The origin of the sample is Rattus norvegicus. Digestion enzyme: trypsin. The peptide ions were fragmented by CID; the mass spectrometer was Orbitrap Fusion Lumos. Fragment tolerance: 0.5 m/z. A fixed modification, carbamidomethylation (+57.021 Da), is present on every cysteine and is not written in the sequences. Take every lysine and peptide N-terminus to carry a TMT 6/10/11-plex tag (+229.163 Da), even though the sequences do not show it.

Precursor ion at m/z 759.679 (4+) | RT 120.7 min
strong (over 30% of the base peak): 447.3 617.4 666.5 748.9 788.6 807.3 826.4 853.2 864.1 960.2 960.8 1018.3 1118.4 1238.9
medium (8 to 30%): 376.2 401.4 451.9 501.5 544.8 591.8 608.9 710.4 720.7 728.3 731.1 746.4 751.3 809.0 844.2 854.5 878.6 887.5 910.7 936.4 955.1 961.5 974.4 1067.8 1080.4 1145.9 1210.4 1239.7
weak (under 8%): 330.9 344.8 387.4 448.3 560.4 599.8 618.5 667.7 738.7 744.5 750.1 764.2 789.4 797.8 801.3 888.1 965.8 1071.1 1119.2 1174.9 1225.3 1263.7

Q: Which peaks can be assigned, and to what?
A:
376.2,y1
447.3,y2
560.4,y3
617.4,y4
746.4,y5
1263.7,y10
710.4,y11 2+
788.6,y13 2+
853.2,y14 2+
910.7,y15 2+
974.4,y16 2+
1018.3,y17 2+
1067.8,y18 2+
1118.4,y19 2+
1174.9,y20 2+
1225.3,y21 2+
344.8,b2 2+
401.4,b3 2+
451.9,b4 2+
501.5,b5 2+
544.8,b6 2+
608.9,b7 2+
666.5,b8 2+
731.1,b9 2+
809.0,b11 2+
591.8,b12 3+
1080.4,b16 2+
720.7,b16 3+
1145.9,b17 2+
1210.4,b18 2+
807.3,b18 3+
1238.9,b19 2+
826.4,b19 3+
864.1,b20 3+
961.5,y7-NH3
1071.1,b16-H2O 2+
887.5,b12 2+ or b21 3+
448.3,y2 isotope
618.5,y4 isotope

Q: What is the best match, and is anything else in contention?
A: KTITVSQDEGVRPSTTMEGLAK [near certain, 99%]

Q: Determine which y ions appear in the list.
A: y1, y2, y3, y4, y5, y10, y11, y13, y14, y15, y16, y17, y18, y19, y20 and y21.

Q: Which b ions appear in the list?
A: b2, b3, b4, b5, b6, b7, b8, b9, b11, b12, b16, b17, b18, b19 and b20.

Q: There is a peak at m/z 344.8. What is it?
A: The signal at m/z 344.8 is annotated b2 2+: the first 2 residues (KT), charge 2+.

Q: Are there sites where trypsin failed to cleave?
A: 1 (after K1).